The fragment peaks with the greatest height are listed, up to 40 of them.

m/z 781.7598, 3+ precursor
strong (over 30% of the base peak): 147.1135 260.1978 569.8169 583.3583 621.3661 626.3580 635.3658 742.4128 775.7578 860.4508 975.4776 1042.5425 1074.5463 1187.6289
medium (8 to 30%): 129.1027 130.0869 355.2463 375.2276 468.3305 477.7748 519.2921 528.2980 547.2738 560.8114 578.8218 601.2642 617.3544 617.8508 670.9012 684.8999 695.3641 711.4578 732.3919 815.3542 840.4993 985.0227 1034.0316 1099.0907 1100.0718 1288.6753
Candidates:
  RVVIDKENTTIVDGAGKGDDIK (99%)
Monoisotopic mass: 2342.2442 Da
Precursor error: +5.7 ppm
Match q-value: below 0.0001
Organism: Nitratidesulfovibrio vulgaris
Order not shown by the fragments: R1-V3, G14-A15, G16-K17, G18-D19
Labelled peaks: {"129.1027": "y1-18", "130.0869": "y1-17", "147.1135": "y1", "260.1978": "y2", "355.2463": "b3", "375.2276": "y3", "468.3305": "b4", "477.7748": "b8^2", "519.2921": "b9-18^2", "528.2980": "b9^2", "547.2738": "y5", "569.8169": "b10-18^2", "578.8218": "b10^2", "583.3583": "b5", "626.3580": "b11-18^2", "635.3658": "b11^2", "684.8999": "b12^2", "695.3641": "y14^2", "711.4578": "b6", "732.3919": "y7", "742.4128": "b13^2", "775.7578": "prec-18^3", "840.4993": "b7", "860.4508": "y9", "975.4776": "y10", "985.0227": "b19^2", "1034.0316": "b20-17^2", "1042.5425": "b20^2", "1074.5463": "y11", "1099.0907": "b21^2", "1187.6289": "y12", "1288.6753": "y13"}

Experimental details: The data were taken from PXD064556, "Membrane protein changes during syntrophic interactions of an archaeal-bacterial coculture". The study covers Nitratidesulfovibrio vulgaris str. Hildenborough and Methanococcus maripaludis S2. Recorded for this sample: material: whole cells; medium: CCMA medium, anaerobic, 37 °C; time: stationary phase. Protease: trypsin. Data were collected with HCD fragmentation on Orbitrap Exploris 480.